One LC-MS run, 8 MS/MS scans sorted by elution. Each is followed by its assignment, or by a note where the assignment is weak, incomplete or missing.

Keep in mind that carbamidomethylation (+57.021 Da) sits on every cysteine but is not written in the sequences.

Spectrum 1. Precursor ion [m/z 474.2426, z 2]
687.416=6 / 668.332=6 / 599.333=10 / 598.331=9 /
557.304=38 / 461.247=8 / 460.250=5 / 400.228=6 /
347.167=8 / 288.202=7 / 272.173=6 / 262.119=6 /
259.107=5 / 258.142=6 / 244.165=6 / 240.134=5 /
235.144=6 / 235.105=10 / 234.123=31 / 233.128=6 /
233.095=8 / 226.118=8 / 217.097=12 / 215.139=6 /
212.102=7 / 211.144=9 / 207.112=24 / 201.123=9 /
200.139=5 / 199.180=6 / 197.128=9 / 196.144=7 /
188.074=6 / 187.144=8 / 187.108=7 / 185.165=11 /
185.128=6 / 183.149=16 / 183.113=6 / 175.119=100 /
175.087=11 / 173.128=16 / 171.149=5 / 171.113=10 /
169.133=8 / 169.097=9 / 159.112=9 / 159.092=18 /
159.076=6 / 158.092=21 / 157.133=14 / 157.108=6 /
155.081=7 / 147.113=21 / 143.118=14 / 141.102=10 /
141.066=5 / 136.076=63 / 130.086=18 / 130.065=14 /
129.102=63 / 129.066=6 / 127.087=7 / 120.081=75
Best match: NFQPLGDR via the M+1 peak
Match confidence: 98%
Could also be: none
PTMs: none | Elemental formula: C41H63N13O13 | Calculated mass: 945.4668 Da | Bonds covered: 5 of 7
Peaks accounted for:
687.416=6 <?> / 668.332=6 <y6-NH3> / 599.333=10 <?> / 598.331=9 <?> /
557.304=38 <y5> / 461.247=8 <?> / 460.250=5 <y4> / 400.228=6 <?> /
347.167=8 <y3> / 288.202=7 <?> / 272.173=6 <?> / 262.119=6 <b2> /
259.107=5 <?> / 258.142=6 <?> / 244.165=6 <?> / 240.134=5 <?> /
235.144=6 <?> / 235.105=10 <?> / 234.123=31 <a2> / 233.128=6 <?> /
233.095=8 <?> / 226.118=8 <?> / 217.097=12 <?> / 215.139=6 <?> /
212.102=7 <?> / 211.144=9 <?> / 207.112=24 <?> / 201.123=9 <?> /
200.139=5 <?> / 199.180=6 <?> / 197.128=9 <?> / 196.144=7 <?> /
188.074=6 <?> / 187.144=8 <?> / 187.108=7 <?> / 185.165=11 <?> /
185.128=6 <?> / 183.149=16 <?> / 183.113=6 <?> / 175.119=100 <y1> /
175.087=11 <?> / 173.128=16 <?> / 171.149=5 <?> / 171.113=10 <?> /
169.133=8 <?> / 169.097=9 <?> / 159.112=9 <?> / 159.092=18 <?> /
159.076=6 <?> / 158.092=21 <y1-NH3> / 157.133=14 <?> / 157.108=6 <y1-H2O> /
155.081=7 <?> / 147.113=21 <?> / 143.118=14 <?> / 141.102=10 <?> /
141.066=5 <?> / 136.076=63 <?> / 130.086=18 <?> / 130.065=14 <?> /
129.102=63 <?> / 129.066=6 <?> / 127.087=7 <?> / 120.081=75 <imm F>

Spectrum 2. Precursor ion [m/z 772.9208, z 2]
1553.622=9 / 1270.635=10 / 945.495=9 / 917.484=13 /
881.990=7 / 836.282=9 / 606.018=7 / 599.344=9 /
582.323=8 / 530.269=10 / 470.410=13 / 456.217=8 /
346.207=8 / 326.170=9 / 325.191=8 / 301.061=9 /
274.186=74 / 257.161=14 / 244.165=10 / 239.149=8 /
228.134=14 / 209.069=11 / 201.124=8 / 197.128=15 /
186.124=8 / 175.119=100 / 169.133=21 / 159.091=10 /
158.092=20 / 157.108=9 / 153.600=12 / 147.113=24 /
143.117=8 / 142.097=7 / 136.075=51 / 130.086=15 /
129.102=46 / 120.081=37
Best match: RVGGANYQVPVEVR via the M+1 peak
Match confidence: 60%
Could also be: anything else, probability 40%
Peaks accounted for:
1553.622=9 <?> / 1270.635=10 <b12> / 945.495=9 <b9> / 917.484=13 <?> /
881.990=7 <?> / 836.282=9 <?> / 606.018=7 <?> / 599.344=9 <y5> /
582.323=8 <y5-NH3> / 530.269=10 <?> / 470.410=13 <?> / 456.217=8 <?> /
346.207=8 <?> / 326.170=9 <internal-PVE> / 325.191=8 <?> / 301.061=9 <?> /
274.186=74 <y2> / 257.161=14 <y2-NH3> / 244.165=10 <?> / 239.149=8 <b2-NH3> /
228.134=14 <internal-QV> / 209.069=11 <?> / 201.124=8 <?> / 197.128=15 <internal-VP> /
186.124=8 <?> / 175.119=100 <y1> / 169.133=21 <internal-VP-CO> / 159.091=10 <?> /
158.092=20 <y1-NH3> / 157.108=9 <y1-H2O> / 153.600=12 <?> / 147.113=24 <?> /
143.117=8 <?> / 142.097=7 <?> / 136.075=51 <imm Y> / 130.086=15 <?> /
129.102=46 <?> / 120.081=37 <?>

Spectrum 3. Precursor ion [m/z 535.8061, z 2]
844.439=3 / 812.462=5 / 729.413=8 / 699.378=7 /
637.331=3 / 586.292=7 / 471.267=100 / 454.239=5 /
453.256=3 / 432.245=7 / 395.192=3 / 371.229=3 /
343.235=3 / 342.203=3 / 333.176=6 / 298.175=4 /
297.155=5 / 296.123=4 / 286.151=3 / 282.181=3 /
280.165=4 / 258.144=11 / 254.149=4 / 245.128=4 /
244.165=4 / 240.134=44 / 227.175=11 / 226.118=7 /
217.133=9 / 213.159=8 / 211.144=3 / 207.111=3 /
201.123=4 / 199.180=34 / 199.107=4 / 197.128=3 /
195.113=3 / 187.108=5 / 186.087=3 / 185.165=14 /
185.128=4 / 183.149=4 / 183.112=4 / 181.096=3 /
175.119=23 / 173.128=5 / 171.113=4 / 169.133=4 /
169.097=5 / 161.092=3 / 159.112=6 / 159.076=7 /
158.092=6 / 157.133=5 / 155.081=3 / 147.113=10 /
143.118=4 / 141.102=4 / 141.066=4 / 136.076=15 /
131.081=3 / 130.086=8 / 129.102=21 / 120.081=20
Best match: ASVLLDPAGAR via the M+1 peak
Match confidence: 99%
Could also be: none
PTMs: none | Elemental formula: C46H80N14O15 | Calculated mass: 1068.5928 Da | Bonds covered: 6 of 10
Peaks accounted for:
844.439=3 <?> / 812.462=5 <y8> / 729.413=8 <?> / 699.378=7 <y7> /
637.331=3 <?> / 586.292=7 <y6> / 471.267=100 <y5> / 454.239=5 <y5-NH3> /
453.256=3 <?> / 432.245=7 <?> / 395.192=3 <?> / 371.229=3 <b4> /
343.235=3 <a4> / 342.203=3 <internal-LLD> / 333.176=6 <?> / 298.175=4 <?> /
297.155=5 <internal-PAGA> / 296.123=4 <?> / 286.151=3 <y3-NH3> / 282.181=3 <?> /
280.165=4 <?> / 258.144=11 <b3> / 254.149=4 <?> / 245.128=4 <?> /
244.165=4 <?> / 240.134=44 <b3-H2O> / 227.175=11 <internal-LL> / 226.118=7 <internal-PAG> /
217.133=9 <?> / 213.159=8 <internal-VL> / 211.144=3 <?> / 207.111=3 <?> /
201.123=4 <?> / 199.180=34 <internal-LL-CO> / 199.107=4 <?> / 197.128=3 <?> /
195.113=3 <?> / 187.108=5 <internal-SV> / 186.087=3 <?> / 185.165=14 <internal-VL-CO> /
185.128=4 <?> / 183.149=4 <?> / 183.112=4 <?> / 181.096=3 <?> /
175.119=23 <y1> / 173.128=5 <?> / 171.113=4 <?> / 169.133=4 <?> /
169.097=5 <internal-PA> / 161.092=3 <?> / 159.112=6 <internal-SV-CO> / 159.076=7 <b2> /
158.092=6 <y1-NH3> / 157.133=5 <?> / 155.081=3 <?> / 147.113=10 <?> /
143.118=4 <?> / 141.102=4 <internal-PA-CO> / 141.066=4 <b2-H2O> / 136.076=15 <?> /
131.081=3 <a2> / 130.086=8 <?> / 129.102=21 <?> / 120.081=20 <?>

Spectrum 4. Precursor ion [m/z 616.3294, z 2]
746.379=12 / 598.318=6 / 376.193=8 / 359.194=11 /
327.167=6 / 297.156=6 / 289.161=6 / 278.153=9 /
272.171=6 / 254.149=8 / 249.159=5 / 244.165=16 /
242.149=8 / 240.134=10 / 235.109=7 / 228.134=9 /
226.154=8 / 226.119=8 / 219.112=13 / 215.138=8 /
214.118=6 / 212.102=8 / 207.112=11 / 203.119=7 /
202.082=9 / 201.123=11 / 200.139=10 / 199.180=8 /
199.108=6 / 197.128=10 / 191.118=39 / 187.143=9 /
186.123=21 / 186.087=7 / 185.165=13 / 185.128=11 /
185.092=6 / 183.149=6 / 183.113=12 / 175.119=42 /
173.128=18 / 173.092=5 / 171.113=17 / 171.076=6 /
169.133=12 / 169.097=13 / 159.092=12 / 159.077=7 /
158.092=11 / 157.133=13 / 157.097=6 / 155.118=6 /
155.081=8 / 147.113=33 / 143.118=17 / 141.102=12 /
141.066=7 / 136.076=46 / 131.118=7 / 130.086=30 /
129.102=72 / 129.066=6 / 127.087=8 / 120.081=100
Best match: LGSNIEQLSGGR via the M+1 peak
Match confidence: 65%
Could also be: anything else, probability 35%
Peaks accounted for:
746.379=12 <y7> / 598.318=6 <?> / 376.193=8 <y4> / 359.194=11 <?> /
327.167=6 <?> / 297.156=6 <?> / 289.161=6 <y3> / 278.153=9 <?> /
272.171=6 <?> / 254.149=8 <?> / 249.159=5 <?> / 244.165=16 <?> /
242.149=8 <?> / 240.134=10 <b3-H2O> / 235.109=7 <?> / 228.134=9 <?> /
226.154=8 <?> / 226.119=8 <?> / 219.112=13 <?> / 215.138=8 <?> /
214.118=6 <?> / 212.102=8 <?> / 207.112=11 <?> / 203.119=7 <?> /
202.082=9 <?> / 201.123=11 <?> / 200.139=10 <?> / 199.180=8 <?> /
199.108=6 <?> / 197.128=10 <?> / 191.118=39 <?> / 187.143=9 <?> /
186.123=21 <?> / 186.087=7 <?> / 185.165=13 <?> / 185.128=11 <?> /
185.092=6 <?> / 183.149=6 <?> / 183.113=12 <?> / 175.119=42 <y1> /
173.128=18 <?> / 173.092=5 <?> / 171.113=17 <b2> / 171.076=6 <?> /
169.133=12 <?> / 169.097=13 <?> / 159.092=12 <?> / 159.077=7 <?> /
158.092=11 <y1-NH3> / 157.133=13 <?> / 157.097=6 <?> / 155.118=6 <?> /
155.081=8 <?> / 147.113=33 <?> / 143.118=17 <a2> / 141.102=12 <?> /
141.066=7 <?> / 136.076=46 <?> / 131.118=7 <?> / 130.086=30 <?> /
129.102=72 <?> / 129.066=6 <?> / 127.087=8 <?> / 120.081=100 <?>

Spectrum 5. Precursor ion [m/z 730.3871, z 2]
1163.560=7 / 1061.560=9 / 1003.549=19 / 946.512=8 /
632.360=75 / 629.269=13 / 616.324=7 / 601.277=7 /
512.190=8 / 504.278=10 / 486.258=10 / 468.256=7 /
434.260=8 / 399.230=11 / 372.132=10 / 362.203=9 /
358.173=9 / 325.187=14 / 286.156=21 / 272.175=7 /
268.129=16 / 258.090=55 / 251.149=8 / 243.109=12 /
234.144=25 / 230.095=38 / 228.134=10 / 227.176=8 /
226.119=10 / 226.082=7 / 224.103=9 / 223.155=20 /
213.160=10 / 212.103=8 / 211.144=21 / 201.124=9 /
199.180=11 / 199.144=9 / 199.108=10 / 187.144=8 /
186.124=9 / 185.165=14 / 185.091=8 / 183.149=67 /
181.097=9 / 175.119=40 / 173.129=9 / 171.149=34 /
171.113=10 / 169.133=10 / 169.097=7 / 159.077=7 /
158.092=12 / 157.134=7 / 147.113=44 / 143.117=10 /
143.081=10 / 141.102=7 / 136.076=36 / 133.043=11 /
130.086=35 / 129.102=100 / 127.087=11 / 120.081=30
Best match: VVPCGGSAVPTSLSK via the M+1 peak
Match confidence: 99%
Could also be: none
PTMs: only the fixed ones | Elemental formula: C62H107N17O21S | Calculated mass: 1457.7548 Da | Bonds covered: 8 of 14
Peaks accounted for:
1163.560=7 <y12> / 1061.560=9 <?> / 1003.549=19 <y11> / 946.512=8 <y10> /
632.360=75 <y6> / 629.269=13 <?> / 616.324=7 <?> / 601.277=7 <?> /
512.190=8 <?> / 504.278=10 <?> / 486.258=10 <internal-PTSLS> / 468.256=7 <?> /
434.260=8 <y4> / 399.230=11 <?> / 372.132=10 <internal-PCGG> / 362.203=9 <?> /
358.173=9 <?> / 325.187=14 <?> / 286.156=21 <?> / 272.175=7 <?> /
268.129=16 <?> / 258.090=55 <?> / 251.149=8 <?> / 243.109=12 <?> /
234.144=25 <y2> / 230.095=38 <?> / 228.134=10 <?> / 227.176=8 <?> /
226.119=10 <?> / 226.082=7 <?> / 224.103=9 <?> / 223.155=20 <?> /
213.160=10 <?> / 212.103=8 <?> / 211.144=21 <?> / 201.124=9 <?> /
199.180=11 <?> / 199.144=9 <b2> / 199.108=10 <?> / 187.144=8 <?> /
186.124=9 <?> / 185.165=14 <?> / 185.091=8 <?> / 183.149=67 <?> /
181.097=9 <?> / 175.119=40 <?> / 173.129=9 <?> / 171.149=34 <a2> /
171.113=10 <?> / 169.133=10 <?> / 169.097=7 <?> / 159.077=7 <?> /
158.092=12 <?> / 157.134=7 <?> / 147.113=44 <y1> / 143.117=10 <?> /
143.081=10 <?> / 141.102=7 <?> / 136.076=36 <?> / 133.043=11 <imm C(cam)> /
130.086=35 <y1-NH3> / 129.102=100 <y1-H2O> / 127.087=11 <?> / 120.081=30 <?>

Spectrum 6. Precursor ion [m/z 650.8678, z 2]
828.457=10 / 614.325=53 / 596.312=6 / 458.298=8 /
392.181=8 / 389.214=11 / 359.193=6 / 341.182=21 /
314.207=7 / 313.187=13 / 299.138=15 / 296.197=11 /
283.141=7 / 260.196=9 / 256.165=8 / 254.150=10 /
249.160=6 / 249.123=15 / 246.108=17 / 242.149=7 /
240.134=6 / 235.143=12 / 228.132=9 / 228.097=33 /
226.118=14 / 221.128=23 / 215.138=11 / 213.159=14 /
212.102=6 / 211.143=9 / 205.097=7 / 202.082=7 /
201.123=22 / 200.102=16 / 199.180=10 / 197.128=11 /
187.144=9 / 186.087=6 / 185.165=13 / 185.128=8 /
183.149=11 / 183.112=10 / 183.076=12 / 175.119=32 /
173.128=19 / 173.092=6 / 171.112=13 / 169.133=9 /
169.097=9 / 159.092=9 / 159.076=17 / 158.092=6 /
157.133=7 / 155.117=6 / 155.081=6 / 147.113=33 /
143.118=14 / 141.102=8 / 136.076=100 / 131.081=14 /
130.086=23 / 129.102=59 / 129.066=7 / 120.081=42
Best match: SASLITIPQGGQK via the M+1 peak
Match confidence: 99%
Could also be: none
PTMs: none | Elemental formula: C56H98N16O19 | Calculated mass: 1298.7194 Da | Bonds covered: 7 of 12
Peaks accounted for:
828.457=10 <y8> / 614.325=53 <y6> / 596.312=6 <?> / 458.298=8 <?> /
392.181=8 <?> / 389.214=11 <y4> / 359.193=6 <b4> / 341.182=21 <b4-H2O> /
314.207=7 <internal-SLI> / 313.187=13 <?> / 299.138=15 <?> / 296.197=11 <internal-SLI-H2O> /
283.141=7 <internal-PQG> / 260.196=9 <?> / 256.165=8 <?> / 254.150=10 <?> /
249.160=6 <?> / 249.123=15 <?> / 246.108=17 <b3> / 242.149=7 <?> /
240.134=6 <?> / 235.143=12 <?> / 228.132=9 <?> / 228.097=33 <b3-H2O> /
226.118=14 <?> / 221.128=23 <?> / 215.138=11 <?> / 213.159=14 <?> /
212.102=6 <?> / 211.143=9 <?> / 205.097=7 <?> / 202.082=7 <?> /
201.123=22 <?> / 200.102=16 <?> / 199.180=10 <?> / 197.128=11 <?> /
187.144=9 <?> / 186.087=6 <?> / 185.165=13 <?> / 185.128=8 <?> /
183.149=11 <?> / 183.112=10 <?> / 183.076=12 <?> / 175.119=32 <?> /
173.128=19 <?> / 173.092=6 <?> / 171.112=13 <?> / 169.133=9 <?> /
169.097=9 <?> / 159.092=9 <?> / 159.076=17 <b2> / 158.092=6 <?> /
157.133=7 <?> / 155.117=6 <?> / 155.081=6 <?> / 147.113=33 <y1> /
143.118=14 <?> / 141.102=8 <?> / 136.076=100 <?> / 131.081=14 <a2> /
130.086=23 <y1-NH3> / 129.102=59 <y1-H2O> / 129.066=7 <?> / 120.081=42 <?>

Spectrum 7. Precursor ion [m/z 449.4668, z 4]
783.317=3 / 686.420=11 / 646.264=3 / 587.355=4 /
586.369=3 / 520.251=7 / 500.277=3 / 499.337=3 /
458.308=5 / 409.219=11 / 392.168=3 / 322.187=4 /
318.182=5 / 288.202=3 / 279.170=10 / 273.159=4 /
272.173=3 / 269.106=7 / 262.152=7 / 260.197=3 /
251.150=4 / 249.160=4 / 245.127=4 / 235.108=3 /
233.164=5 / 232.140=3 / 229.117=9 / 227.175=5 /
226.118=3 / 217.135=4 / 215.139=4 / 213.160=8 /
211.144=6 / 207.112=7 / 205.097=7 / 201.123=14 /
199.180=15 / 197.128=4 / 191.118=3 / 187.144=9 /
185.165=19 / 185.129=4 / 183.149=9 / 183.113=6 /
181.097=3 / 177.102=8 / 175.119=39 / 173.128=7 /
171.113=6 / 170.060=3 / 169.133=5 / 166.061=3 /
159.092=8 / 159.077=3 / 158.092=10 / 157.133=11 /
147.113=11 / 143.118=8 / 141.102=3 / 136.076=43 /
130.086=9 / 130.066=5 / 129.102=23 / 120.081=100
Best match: MHDYVHYITPQFSR via the M+1 peak
Match confidence: 65%
Could also be: anything else, probability 35%
Peaks accounted for:
783.317=3 <b6> / 686.420=11 <?> / 646.264=3 <b5> / 587.355=4 <?> /
586.369=3 <?> / 520.251=7 <y4-NH3> / 500.277=3 <?> / 499.337=3 <?> /
458.308=5 <?> / 409.219=11 <y3> / 392.168=3 <b6^2> / 322.187=4 <?> /
318.182=5 <?> / 288.202=3 <?> / 279.170=10 <?> / 273.159=4 <?> /
272.173=3 <?> / 269.106=7 <b2> / 262.152=7 <y2> / 260.197=3 <?> /
251.150=4 <?> / 249.160=4 <?> / 245.127=4 <y2-NH3> / 235.108=3 <internal-FS> /
233.164=5 <?> / 232.140=3 <?> / 229.117=9 <?> / 227.175=5 <?> /
226.118=3 <internal-PQ> / 217.135=4 <?> / 215.139=4 <internal-IT> / 213.160=8 <?> /
211.144=6 <?> / 207.112=7 <internal-FS-CO> / 205.097=7 <?> / 201.123=14 <?> /
199.180=15 <?> / 197.128=4 <internal-IT-H2O> / 191.118=3 <?> / 187.144=9 <internal-IT-CO> /
185.165=19 <?> / 185.129=4 <?> / 183.149=9 <?> / 183.113=6 <?> /
181.097=3 <?> / 177.102=8 <?> / 175.119=39 <y1> / 173.128=7 <?> /
171.113=6 <?> / 170.060=3 <?> / 169.133=5 <?> / 166.061=3 <?> /
159.092=8 <?> / 159.077=3 <?> / 158.092=10 <y1-NH3> / 157.133=11 <?> /
147.113=11 <?> / 143.118=8 <?> / 141.102=3 <?> / 136.076=43 <imm Y> /
130.086=9 <?> / 130.066=5 <?> / 129.102=23 <?> / 120.081=100 <imm F>

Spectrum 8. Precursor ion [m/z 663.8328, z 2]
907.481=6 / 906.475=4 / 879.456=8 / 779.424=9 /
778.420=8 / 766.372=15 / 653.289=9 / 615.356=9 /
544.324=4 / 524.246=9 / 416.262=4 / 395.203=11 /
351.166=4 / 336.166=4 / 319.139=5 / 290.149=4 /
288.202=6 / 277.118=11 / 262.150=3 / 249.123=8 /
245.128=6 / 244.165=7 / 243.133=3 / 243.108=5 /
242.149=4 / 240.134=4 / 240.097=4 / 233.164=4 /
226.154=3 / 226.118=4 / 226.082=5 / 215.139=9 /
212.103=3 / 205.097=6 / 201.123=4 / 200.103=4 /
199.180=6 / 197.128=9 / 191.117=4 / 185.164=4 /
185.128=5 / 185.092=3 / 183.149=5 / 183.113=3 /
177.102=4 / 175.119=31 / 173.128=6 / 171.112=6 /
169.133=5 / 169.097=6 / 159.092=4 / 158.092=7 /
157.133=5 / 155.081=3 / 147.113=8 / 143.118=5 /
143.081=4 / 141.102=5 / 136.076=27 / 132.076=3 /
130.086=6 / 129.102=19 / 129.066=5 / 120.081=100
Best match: FGNQLIEEGYR via the M+1 peak
Match confidence: 50%
Could also be: FGNQLLEEGYR via the M+1 peak, probability 50%
The sequence fits with Ile and with Leu.
Peaks accounted for for the first candidate:
907.481=6 <?> / 906.475=4 <?> / 879.456=8 <y7> / 779.424=9 <?> /
778.420=8 <?> / 766.372=15 <y6> / 653.289=9 <y5> / 615.356=9 <?> /
544.324=4 <?> / 524.246=9 <y4> / 416.262=4 <?> / 395.203=11 <y3> /
351.166=4 <?> / 336.166=4 <?> / 319.139=5 <b3> / 290.149=4 <?> /
288.202=6 <?> / 277.118=11 <?> / 262.150=3 <?> / 249.123=8 <?> /
245.128=6 <?> / 244.165=7 <?> / 243.133=3 <internal-IE> / 243.108=5 <internal-NQ> /
242.149=4 <internal-QL> / 240.134=4 <?> / 240.097=4 <?> / 233.164=4 <?> /
226.154=3 <?> / 226.118=4 <?> / 226.082=5 <?> / 215.139=9 <internal-IE-CO> /
212.103=3 <?> / 205.097=6 <b2> / 201.123=4 <?> / 200.103=4 <?> /
199.180=6 <?> / 197.128=9 <?> / 191.117=4 <?> / 185.164=4 <?> /
185.128=5 <?> / 185.092=3 <?> / 183.149=5 <?> / 183.113=3 <?> /
177.102=4 <a2> / 175.119=31 <y1> / 173.128=6 <?> / 171.112=6 <?> /
169.133=5 <?> / 169.097=6 <?> / 159.092=4 <?> / 158.092=7 <y1-NH3> /
157.133=5 <?> / 155.081=3 <?> / 147.113=8 <?> / 143.118=5 <?> /
143.081=4 <?> / 141.102=5 <?> / 136.076=27 <imm Y> / 132.076=3 <?> /
130.086=6 <?> / 129.102=19 <?> / 129.066=5 <?> / 120.081=100 <imm F>

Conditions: The sample: organism: wastewater treatment plant microbial community; extract: total protein, tryptic peptides. Enzymatic digestion was performed using trypsin. MS2 spectra: HCD, acquired on Q Exactive Plus.